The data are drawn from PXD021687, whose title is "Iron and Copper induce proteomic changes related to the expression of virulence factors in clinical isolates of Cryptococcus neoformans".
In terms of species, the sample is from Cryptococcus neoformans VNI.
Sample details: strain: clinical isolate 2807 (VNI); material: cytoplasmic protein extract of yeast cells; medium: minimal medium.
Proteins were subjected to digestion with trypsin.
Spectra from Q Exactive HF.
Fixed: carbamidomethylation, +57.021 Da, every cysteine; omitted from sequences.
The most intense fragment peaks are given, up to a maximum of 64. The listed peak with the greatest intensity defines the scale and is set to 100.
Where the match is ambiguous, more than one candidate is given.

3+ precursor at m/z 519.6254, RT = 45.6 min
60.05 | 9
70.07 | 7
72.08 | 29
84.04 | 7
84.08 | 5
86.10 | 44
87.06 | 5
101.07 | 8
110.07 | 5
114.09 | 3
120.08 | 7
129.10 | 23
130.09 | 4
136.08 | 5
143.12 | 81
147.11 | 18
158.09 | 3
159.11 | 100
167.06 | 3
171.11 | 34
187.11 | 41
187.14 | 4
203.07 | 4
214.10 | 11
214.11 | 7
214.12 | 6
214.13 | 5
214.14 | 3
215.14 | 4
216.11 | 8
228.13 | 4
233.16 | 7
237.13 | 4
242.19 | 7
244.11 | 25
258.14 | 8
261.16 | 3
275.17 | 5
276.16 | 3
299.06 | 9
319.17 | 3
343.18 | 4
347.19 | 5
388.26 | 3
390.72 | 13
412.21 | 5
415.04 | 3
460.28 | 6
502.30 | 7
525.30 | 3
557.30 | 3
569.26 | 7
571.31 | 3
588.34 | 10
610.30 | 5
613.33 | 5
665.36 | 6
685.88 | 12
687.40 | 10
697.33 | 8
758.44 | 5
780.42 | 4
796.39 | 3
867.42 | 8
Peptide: SVLKDQQAVQLAEK - almost certain, 99%
Monoisotopic mass: 1555.8570 Da; Mass error: -1.7 ppm; From protein: ATP synthase subunit d, mitochondrial (CNAG_07487, J9VLM0); Location: 60-73; Protein's organism: Cryptococcus neoformans
Assigned peaks: 147.11 [y1 +K], 276.16 [y2 +E], 347.19 [y3 +A], 460.28 [y4 +L], 588.34 [y5 +Q], 687.40 [y6 +V], 758.44 [y7 +A], 685.88 [y12(2+)], 187.11 [b2 +SV], 129.10 [y1-18], 130.09 [y1-17], 258.14 [y2-18], 571.31 [y5-17], 525.30 [b5-18], 60.05 [a1], 159.11 [a2], 143.12 [internal AV-28], 171.11 [internal AV], 228.13 [internal VQ], 242.19 [internal LK], 72.08 [Imm-V], 84.04 [Imm-E-18], 84.08 [Imm-K-17], 86.10 [Imm-L/I], 101.07 [Imm-Q]